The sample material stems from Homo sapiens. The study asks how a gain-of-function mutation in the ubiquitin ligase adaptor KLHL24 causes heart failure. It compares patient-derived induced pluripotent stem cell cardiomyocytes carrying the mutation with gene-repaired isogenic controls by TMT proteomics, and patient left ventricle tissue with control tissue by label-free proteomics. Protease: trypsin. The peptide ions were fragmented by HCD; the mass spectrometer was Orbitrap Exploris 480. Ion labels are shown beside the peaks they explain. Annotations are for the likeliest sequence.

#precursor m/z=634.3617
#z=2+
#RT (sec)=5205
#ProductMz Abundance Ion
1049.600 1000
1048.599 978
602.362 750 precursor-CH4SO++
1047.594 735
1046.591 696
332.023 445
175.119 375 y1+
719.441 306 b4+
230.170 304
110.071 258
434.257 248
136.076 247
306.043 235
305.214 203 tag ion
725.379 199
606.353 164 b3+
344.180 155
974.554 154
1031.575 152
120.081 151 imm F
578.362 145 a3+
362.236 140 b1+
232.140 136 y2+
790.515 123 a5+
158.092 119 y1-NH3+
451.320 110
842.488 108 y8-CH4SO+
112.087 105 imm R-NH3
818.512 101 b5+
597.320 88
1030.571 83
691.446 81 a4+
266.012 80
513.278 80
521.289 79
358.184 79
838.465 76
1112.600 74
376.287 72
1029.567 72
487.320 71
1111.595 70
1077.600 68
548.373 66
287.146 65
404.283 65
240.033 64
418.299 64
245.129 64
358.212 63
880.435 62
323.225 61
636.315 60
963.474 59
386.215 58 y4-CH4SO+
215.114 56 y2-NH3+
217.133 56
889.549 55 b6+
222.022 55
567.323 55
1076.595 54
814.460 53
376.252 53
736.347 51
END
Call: [TMTpro]-GPFLVAM[Oxidation]GR
Confidence in the match: 99%
Molecular formula: C51[13C]7H95N13[15N]2O14S; Share of listed intensity explained: 28%; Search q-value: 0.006; Source protein: LIM domain-binding protein 3 (LDB3, O75112); Taxon: Homo sapiens; Measured neutral mass: 1266.709 Da